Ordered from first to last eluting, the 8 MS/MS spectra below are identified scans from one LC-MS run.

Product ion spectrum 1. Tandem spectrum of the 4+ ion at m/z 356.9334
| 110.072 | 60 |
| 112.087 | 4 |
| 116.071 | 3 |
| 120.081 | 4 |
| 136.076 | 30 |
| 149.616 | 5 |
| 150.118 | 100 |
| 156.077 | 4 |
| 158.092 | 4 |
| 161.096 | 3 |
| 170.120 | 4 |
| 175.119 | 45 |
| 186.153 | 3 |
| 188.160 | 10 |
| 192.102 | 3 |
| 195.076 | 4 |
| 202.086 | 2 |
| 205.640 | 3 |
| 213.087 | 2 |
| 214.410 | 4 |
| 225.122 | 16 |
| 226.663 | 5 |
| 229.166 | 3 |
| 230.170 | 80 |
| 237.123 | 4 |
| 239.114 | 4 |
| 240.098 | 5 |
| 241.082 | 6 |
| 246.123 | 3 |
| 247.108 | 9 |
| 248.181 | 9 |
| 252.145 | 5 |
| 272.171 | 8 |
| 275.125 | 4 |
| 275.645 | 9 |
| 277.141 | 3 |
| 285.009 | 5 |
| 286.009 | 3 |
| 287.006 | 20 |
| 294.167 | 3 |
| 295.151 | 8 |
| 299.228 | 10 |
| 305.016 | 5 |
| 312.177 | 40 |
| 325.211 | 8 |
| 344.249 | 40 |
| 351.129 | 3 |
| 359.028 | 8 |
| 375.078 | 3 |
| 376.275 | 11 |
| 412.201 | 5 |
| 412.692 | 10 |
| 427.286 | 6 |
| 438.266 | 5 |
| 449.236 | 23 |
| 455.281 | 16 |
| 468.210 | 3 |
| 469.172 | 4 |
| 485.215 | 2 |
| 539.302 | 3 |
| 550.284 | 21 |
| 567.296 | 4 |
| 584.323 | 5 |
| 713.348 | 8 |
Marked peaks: 110.072 is imm H, 112.087 is imm R-17, 136.076 is imm Y, 158.092 is y1-17, 175.119 is y1, 225.122 is y3^2+, 230.170 is whole tag, 239.114 is TH internal, 275.125 is HH internal, 275.645 is y4^2+, 294.167 is y2-18, 295.151 is y2-17, 299.228 is a1, 312.177 is y2, 412.201 is y6-18^2+, 412.692 is y6-17^2+, 427.286 is a2, 449.236 is y3, 455.281 is b2, 550.284 is y4, 567.296 is b3-17, 584.323 is b3, 713.348 is y5
Leading candidate: [TMT6plex]-PQEQYTHHR
Posterior probability: 0.99
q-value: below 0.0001
Observed mass: 1423.704 Da

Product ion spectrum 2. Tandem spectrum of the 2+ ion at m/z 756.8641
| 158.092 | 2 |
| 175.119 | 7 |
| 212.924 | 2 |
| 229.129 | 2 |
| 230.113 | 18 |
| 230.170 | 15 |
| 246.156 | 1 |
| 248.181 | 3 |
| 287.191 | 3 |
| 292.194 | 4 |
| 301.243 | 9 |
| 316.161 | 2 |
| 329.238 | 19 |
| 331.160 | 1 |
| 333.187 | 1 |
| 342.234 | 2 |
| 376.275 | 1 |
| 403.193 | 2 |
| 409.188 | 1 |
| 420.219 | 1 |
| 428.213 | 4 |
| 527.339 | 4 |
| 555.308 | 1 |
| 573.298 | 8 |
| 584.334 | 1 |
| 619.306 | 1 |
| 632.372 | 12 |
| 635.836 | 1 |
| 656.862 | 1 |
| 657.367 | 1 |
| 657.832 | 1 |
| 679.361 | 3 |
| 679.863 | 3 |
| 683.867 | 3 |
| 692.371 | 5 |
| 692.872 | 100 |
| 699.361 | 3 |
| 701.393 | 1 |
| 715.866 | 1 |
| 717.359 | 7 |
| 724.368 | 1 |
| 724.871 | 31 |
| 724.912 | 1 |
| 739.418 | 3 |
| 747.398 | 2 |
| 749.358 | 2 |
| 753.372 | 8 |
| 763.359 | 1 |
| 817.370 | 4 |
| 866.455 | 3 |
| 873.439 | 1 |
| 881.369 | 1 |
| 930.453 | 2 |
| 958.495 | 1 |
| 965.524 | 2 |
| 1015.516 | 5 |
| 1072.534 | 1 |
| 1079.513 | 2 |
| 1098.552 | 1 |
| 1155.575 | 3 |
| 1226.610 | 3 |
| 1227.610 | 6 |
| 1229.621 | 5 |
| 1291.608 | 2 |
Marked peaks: 158.092 is y1-17, 175.119 is y1, 229.129 is y2-17, 230.170 is whole tag, 246.156 is y2, 287.191 is b1, 316.161 is y3-17, 333.187 is y3, 403.193 is y4-17, 420.219 is y4, 555.308 is b5-64, 619.306 is b5, 632.372 is y6, 724.871 is precursor-64^2+, 747.398 is y7, 817.370 is b7-64, 881.369 is b7, 930.453 is b8-64, 958.495 is y10-64, 1015.516 is y11-64, 1079.513 is y11
Leading candidate: [TMT6plex]-GM[Oxidation]GGAM[Oxidation]DLVSSAR
Posterior probability: 0.90
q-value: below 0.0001
Observed mass: 1511.714 Da

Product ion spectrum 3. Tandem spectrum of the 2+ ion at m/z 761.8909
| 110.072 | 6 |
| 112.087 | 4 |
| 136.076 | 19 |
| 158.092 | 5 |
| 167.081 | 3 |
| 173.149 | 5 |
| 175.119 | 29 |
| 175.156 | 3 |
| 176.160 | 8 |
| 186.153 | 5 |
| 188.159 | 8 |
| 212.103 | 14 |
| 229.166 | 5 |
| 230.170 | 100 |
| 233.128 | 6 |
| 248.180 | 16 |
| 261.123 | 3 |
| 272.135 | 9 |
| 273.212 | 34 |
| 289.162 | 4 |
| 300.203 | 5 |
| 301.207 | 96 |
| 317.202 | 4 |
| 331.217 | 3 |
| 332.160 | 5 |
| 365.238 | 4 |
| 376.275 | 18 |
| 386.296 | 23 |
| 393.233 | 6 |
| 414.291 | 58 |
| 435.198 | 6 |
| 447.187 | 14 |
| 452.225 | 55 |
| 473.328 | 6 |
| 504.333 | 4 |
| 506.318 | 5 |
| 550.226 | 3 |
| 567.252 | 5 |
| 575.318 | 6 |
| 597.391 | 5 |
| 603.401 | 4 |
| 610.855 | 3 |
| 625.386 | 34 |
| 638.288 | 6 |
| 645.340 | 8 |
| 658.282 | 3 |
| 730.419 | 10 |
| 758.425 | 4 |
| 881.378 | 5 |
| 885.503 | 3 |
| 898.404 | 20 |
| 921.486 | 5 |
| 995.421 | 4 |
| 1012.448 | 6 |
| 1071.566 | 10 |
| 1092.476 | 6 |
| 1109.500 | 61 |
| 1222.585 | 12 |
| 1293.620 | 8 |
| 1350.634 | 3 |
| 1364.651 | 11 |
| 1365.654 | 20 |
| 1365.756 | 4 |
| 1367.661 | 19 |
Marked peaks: 112.087 is imm R-17, 136.076 is imm Y, 158.092 is y1-17, 175.119 is y1, 212.103 is PN internal, 230.170 is whole tag, 233.128 is PY-28 internal, 261.123 is PY internal, 272.135 is y2-17, 273.212 is a1, 289.162 is y2, 301.207 is b1, 332.160 is PYA internal, 386.296 is a2, 414.291 is b2, 435.198 is y3-17, 447.187 is PYAD internal, 452.225 is y3, 550.226 is y4-17, 567.252 is y4, 597.391 is a4, 625.386 is b4, 638.288 is y5, 658.282 is PNPYAD internal, 881.378 is y7-17, 885.503 is b6, 898.404 is y7, 995.421 is y8-17, 1012.448 is y8, 1071.566 is b8, 1092.476 is y9-17, 1109.500 is y9, 1222.585 is y10
Leading candidate: [TMT6plex]-ALPNPYADYNR
Posterior probability: 0.99
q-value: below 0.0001
Observed mass: 1521.767 Da
Apparently also in the isolation window: [TMT6plex]-SVNDLYVQK[TMT6plex], 2+, precursor 762.44. Ions: 376.275 is y1, 504.333 is y2, 603.401 is y3, 645.340 is b4, 758.425 is b5, 921.486 is b6

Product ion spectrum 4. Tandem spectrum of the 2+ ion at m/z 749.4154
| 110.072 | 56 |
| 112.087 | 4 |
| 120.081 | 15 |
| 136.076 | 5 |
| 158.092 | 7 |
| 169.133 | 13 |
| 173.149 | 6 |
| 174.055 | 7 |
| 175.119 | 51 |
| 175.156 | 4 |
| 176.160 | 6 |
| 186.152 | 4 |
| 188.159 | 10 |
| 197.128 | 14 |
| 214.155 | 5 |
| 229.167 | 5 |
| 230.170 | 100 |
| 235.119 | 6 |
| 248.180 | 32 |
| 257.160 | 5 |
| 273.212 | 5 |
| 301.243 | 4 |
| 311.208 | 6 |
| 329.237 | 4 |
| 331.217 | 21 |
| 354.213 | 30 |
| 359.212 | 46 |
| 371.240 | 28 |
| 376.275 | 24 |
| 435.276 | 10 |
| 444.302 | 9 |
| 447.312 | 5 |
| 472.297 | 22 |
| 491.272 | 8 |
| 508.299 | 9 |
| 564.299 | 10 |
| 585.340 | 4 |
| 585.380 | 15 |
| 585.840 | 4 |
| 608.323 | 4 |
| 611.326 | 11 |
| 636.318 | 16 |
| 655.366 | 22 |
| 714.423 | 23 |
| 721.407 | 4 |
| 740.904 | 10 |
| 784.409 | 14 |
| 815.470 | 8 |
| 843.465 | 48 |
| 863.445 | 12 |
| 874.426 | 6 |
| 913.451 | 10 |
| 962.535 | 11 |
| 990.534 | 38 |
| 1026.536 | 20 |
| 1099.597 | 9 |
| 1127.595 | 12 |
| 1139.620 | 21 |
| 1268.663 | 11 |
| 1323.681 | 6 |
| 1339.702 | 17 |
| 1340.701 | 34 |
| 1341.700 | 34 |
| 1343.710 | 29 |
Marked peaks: 110.072 is imm H, 112.087 is imm R-17, 120.081 is imm F, 158.092 is y1-17, 169.133 is PV-28 internal, 175.119 is y1, 197.128 is PV internal, 230.170 is whole tag, 235.119 is HP internal, 257.160 is y2-17, 331.217 is a1, 354.213 is y3-17, 359.212 is b1, 371.240 is y3, 444.302 is a2, 472.297 is b2, 491.272 is y4-17, 508.299 is y4, 564.299 is b7^2+, 585.380 is b3, 655.366 is y5, 714.423 is b4, 740.904 is precursor-17^2+, 784.409 is y6, 815.470 is a5, 843.465 is b5, 913.451 is y7, 962.535 is a6, 990.534 is b6, 1026.536 is y8, 1099.597 is a7, 1127.595 is b7, 1139.620 is y9
Leading candidate: [TMT6plex]-EILEEFHPVR
Posterior probability: 0.99
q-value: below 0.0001
Observed mass: 1496.816 Da

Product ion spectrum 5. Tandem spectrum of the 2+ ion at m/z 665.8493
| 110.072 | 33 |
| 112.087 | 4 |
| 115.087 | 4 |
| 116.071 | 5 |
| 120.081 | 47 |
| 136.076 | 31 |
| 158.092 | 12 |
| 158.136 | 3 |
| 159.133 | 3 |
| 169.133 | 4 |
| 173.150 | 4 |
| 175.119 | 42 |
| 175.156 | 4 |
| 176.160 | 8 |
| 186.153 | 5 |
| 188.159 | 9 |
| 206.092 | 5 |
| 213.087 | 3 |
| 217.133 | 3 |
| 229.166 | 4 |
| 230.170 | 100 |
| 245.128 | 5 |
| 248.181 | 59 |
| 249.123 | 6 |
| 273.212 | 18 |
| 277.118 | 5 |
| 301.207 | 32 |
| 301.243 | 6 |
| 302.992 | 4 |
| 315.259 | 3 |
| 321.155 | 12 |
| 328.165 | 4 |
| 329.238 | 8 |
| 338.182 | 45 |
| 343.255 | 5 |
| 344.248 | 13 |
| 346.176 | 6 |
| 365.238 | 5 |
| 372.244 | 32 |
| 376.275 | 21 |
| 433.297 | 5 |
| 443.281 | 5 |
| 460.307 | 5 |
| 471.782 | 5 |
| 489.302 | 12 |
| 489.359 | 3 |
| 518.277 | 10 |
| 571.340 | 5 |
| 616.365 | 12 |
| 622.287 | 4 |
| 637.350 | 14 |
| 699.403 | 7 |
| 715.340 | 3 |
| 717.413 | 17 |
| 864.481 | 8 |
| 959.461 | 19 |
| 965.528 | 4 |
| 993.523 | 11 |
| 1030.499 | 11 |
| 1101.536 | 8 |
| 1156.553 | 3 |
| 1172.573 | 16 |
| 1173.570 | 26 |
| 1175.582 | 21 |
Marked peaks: 112.087 is imm R-17, 120.081 is imm F, 136.076 is imm Y, 158.092 is y1-17, 175.119 is y1, 217.133 is PF-28 internal, 230.170 is whole tag, 245.128 is PF internal, 249.123 is FT internal, 273.212 is a1, 277.118 is FE internal, 301.207 is b1, 321.155 is y2-17, 328.165 is PFT-18 internal, 338.182 is y2, 344.248 is a2, 346.176 is PFT internal, 372.244 is b2, 616.365 is b4, 622.287 is PFTFE internal, 699.403 is b5-18, 715.340 is y5, 717.413 is b5, 864.481 is b6, 959.461 is y7, 965.528 is a7, 993.523 is b7, 1030.499 is y8
Leading candidate: [TMT6plex]-AAPFTFEYR
Posterior probability: 0.99
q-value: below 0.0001
Observed mass: 1329.684 Da

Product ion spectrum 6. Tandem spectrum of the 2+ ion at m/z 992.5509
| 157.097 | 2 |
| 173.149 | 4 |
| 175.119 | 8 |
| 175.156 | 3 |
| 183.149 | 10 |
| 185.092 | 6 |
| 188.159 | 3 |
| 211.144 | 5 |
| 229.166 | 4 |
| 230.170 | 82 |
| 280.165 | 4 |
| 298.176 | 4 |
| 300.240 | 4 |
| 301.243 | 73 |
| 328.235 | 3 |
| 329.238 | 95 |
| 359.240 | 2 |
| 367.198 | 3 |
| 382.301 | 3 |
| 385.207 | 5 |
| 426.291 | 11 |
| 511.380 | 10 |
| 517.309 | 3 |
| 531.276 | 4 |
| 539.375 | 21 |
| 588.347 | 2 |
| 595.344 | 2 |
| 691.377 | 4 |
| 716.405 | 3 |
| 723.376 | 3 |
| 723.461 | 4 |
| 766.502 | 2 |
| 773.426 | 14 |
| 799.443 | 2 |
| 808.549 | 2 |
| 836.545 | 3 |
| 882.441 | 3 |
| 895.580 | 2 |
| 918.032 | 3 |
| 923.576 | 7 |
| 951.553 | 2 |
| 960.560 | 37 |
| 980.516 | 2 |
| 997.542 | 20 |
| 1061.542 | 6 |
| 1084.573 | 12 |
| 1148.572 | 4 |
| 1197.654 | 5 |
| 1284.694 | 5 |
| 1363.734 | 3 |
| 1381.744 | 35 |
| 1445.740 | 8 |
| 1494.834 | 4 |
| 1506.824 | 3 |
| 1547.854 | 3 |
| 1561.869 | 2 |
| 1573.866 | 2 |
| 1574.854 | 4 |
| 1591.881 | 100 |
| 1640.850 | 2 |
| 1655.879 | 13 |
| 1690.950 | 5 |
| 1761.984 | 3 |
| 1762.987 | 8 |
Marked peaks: 175.119 is y1, 230.170 is whole tag, 280.165 is LPS-18 internal, 298.176 is LPS internal, 301.243 is a1, 329.238 is b1, 359.240 is y3, 385.207 is PSLS internal, 426.291 is b2, 511.380 is a3, 517.309 is y5, 531.276 is y10^2+, 539.375 is b3, 588.347 is y6, 595.344 is PLPSLS internal, 691.377 is y14-64^2+, 716.405 is y7, 723.376 is y14^2+, 723.461 is b5, 799.443 is y8-64, 808.549 is a6, 836.545 is b6, 895.580 is a7, 923.576 is b7, 960.560 is precursor-64^2+, 997.542 is y10-64, 1061.542 is y10, 1084.573 is y11-64, 1148.572 is y11, 1197.654 is y12-64, 1284.694 is y13-64, 1381.744 is y14-64, 1445.740 is y14, 1494.834 is y15-64, 1506.824 is b13-18, 1561.869 is b14-64, 1591.881 is y16-64, 1655.879 is y16
Leading candidate: [TMT6plex]-VPLPSLSPTM[Oxidation]QAGTIAR
Posterior probability: 0.99
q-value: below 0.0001
Observed mass: 1983.087 Da

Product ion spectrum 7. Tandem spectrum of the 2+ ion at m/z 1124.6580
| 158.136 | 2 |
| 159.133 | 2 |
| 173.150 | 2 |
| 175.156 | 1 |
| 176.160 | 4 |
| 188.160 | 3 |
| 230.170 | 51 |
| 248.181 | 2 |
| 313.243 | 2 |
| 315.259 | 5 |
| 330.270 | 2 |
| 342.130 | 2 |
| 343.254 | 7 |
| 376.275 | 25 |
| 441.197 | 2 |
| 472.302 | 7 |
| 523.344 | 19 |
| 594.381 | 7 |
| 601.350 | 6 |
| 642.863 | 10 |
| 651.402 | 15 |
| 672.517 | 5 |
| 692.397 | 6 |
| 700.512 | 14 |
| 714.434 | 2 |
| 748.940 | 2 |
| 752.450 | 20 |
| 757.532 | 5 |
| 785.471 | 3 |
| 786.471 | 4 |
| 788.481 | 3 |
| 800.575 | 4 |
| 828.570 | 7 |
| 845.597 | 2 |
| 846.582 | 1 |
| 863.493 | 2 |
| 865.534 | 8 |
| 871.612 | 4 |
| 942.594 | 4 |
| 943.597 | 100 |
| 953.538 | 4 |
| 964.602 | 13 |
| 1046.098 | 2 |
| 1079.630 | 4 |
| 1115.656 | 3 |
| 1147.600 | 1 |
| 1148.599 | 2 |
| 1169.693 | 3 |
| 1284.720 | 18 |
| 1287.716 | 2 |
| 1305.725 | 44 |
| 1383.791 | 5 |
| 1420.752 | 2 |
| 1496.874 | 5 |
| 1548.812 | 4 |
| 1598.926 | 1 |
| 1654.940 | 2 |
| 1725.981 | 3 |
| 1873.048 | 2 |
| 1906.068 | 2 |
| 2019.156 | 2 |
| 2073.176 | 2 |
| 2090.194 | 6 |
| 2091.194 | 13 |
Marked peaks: 230.170 is whole tag, 315.259 is a1, 342.130 is DPE internal, 343.254 is b1, 376.275 is y1, 441.197 is PEDV internal, 523.344 is y2, 594.381 is y3, 601.350 is K[TMT6plex]GAD internal, 642.863 is b8^2+, 651.402 is y4, 672.517 is a2, 692.397 is b9^2+, 700.512 is b2, 748.940 is b10^2+, 752.450 is y5, 757.532 is b3, 800.575 is a4, 828.570 is b4, 863.493 is b13^2+, 865.534 is y6, 943.597 is b5, 953.538 is y14^2+, 964.602 is y7, 1079.630 is y8, 1115.656 is precursor-18^2+, 1169.693 is b7, 1284.720 is b8, 1287.716 is y10-18, 1305.725 is y10, 1383.791 is b9, 1420.752 is y11, 1496.874 is b10, 1548.812 is y13, 1654.940 is b12, 1725.981 is b13, 1873.048 is b14, 1906.068 is y14
Leading candidate: [TMT6plex]-LK[TMT6plex]GADPEDVITGAFK[TMT6plex]
Posterior probability: 0.99
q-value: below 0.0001
Observed mass: 2247.301 Da

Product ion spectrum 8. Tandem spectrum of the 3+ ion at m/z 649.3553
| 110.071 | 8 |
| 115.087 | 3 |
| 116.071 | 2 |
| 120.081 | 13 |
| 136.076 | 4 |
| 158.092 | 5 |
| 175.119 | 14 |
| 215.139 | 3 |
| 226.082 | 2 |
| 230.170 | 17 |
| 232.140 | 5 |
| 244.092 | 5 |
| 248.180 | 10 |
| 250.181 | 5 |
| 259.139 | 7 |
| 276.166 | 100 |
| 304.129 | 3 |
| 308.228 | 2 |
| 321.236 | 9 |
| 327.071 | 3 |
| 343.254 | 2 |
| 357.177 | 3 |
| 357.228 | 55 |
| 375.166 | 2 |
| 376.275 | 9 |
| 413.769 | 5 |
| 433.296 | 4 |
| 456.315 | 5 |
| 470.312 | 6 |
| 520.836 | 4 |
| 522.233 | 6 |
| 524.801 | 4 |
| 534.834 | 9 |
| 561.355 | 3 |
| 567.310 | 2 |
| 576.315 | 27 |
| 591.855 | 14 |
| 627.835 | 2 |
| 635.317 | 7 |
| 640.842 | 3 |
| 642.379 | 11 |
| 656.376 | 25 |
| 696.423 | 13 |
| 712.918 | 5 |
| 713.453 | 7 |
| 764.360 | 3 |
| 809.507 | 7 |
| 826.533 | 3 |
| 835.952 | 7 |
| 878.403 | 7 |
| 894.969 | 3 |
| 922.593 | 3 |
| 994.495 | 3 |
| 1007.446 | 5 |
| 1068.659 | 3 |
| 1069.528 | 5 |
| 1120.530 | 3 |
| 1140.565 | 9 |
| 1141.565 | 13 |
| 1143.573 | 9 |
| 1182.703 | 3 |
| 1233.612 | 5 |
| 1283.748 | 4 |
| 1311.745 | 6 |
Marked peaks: 158.092 is y1-17, 175.119 is y1, 226.082 is EN-18 internal, 230.170 is whole tag, 244.092 is EN internal, 250.181 is b2^2+, 259.139 is y2-17, 276.166 is y2, 343.254 is b1, 357.177 is LEN internal, 357.228 is b4^2+, 413.769 is b5^2+, 470.312 is b6^2+, 522.233 is y4, 534.834 is b7^2+, 591.855 is b8^2+, 635.317 is y5, 656.376 is b9^2+, 696.423 is b4-17, 712.918 is b10^2+, 713.453 is b4, 764.360 is y6, 809.507 is b5-17, 826.533 is b5, 835.952 is b12^2+, 878.403 is y7, 922.593 is b6-17, 1007.446 is y8, 1068.659 is b7, 1120.530 is y9, 1182.703 is b8, 1233.612 is y10, 1283.748 is a9, 1311.745 is b9
Leading candidate: [TMT6plex]-IRVDILENEIMDTR
Posterior probability: 0.99
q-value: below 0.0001
Observed mass: 1945.044 Da

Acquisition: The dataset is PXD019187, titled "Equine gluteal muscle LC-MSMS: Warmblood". Species sampled: Equus caballus. The sample: strain: Warmblood; material: gluteus medius muscle; mixed groups: myofibrillar myopathy and control horses in one TMT10 set; extract: RIPA buffer protein extract, tryptic peptides. Enzyme: trypsin. The instrument used was Q Exactive HF.